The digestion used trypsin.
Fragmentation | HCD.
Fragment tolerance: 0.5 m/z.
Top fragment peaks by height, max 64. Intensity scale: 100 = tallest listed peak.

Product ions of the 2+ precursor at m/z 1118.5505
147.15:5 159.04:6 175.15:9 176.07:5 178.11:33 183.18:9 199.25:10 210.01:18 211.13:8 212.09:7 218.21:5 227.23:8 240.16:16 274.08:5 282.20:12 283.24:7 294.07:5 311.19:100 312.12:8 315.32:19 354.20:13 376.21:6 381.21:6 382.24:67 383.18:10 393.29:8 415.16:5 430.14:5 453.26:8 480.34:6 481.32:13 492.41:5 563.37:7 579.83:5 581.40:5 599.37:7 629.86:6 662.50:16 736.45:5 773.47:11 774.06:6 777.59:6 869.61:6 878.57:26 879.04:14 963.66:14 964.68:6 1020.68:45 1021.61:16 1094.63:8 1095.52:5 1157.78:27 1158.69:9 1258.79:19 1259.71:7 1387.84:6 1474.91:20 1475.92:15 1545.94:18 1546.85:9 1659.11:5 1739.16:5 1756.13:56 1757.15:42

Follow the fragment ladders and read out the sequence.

Precursor at m/z 1118.5505 and 2+, hence neutral mass 2235.086 Da.

y ladder (C-terminus first), start = water + proton (19.018):
y1 175.15: +156.13 = R
y3 393.29: +218.14 = possibly A + F, or A + M(+15.99), or M + S (order not shown)
y4 492.41: +99.12 = V
y5 563.37: +70.96 = A
y6 662.50: +99.13 = V
y7 777.59: +115.09 = D
y(n) 963.66: +186.07 = possibly W, or A + D, or E + G, or S + V (order not shown)
y(n) 1020.68: +57.02 = G
y(n) 1157.78: +137.10 = H
y(n) 1258.79: +101.01 = T
y(n) 1387.84: +129.05 = E
y(n) 1474.91: +87.07 = S
y(n) 1545.94: +71.03 = A
y(n) 1659.11: +113.17 = L/I
y(n) 1756.13: +97.02 = P
Subtracting the last y ion from MH+: 479.96 = an unread stretch

Series: b; read from: N-terminus; start: a proton (1.007):
b(n) 240.16: +239.15 = an unread stretch
b(n) 311.19: +71.03 = A
b(n) 382.24: +71.05 = A
b(n) 481.32: +99.08 = V

Together the steps give [239.15]AAVPLASETHG[186.07]DVAV[218.14]R, with each open stretch written as its mass. Mass does not tell L from I, so L stands for either.

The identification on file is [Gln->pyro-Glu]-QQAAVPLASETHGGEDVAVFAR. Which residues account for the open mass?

- [Gln->pyro-Glu]-QQ: calculated 239.091, observed 239.15
- GE: calculated 186.064, observed 186.07
- FA: calculated 218.106, observed 218.14
The whole peptide comes to 2235.092 Da, against 2235.086 measured.

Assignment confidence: confident
Fragment assignments: 175.15 [y1]; 240.16 [b2]; 294.07 [b3-NH3]; 311.19 [b3]; 354.20 [a4]; 376.21 [y3-NH3]; 382.24 [b4]; 383.18 [b4 M+1]; 393.29 [y3]; 453.26 [a5]; 481.32 [b5]; 492.41 [y4]; 563.37 [y5]; 629.86 [y12++]; 662.50 [y6]; 773.47 [y15++]; 777.59 [y7]; 869.61 [y17-H2O++]; 878.57 [y17++]; 963.66 [y9]; 964.68 [y9 M+1]; 1020.68 [y10]; 1021.61 [y10 M+1]; 1157.78 [y11]; 1158.69 [y11 M+1]; 1258.79 [y12]; 1259.71 [y12 M+1]; 1387.84 [y13]; 1474.91 [y14]; 1475.92 [y14 M+1]; 1545.94 [y15]; 1546.85 [y15 M+1]; 1659.11 [y16]; 1739.16 [y17-NH3]; 1756.13 [y17]; 1757.15 [y17 M+1]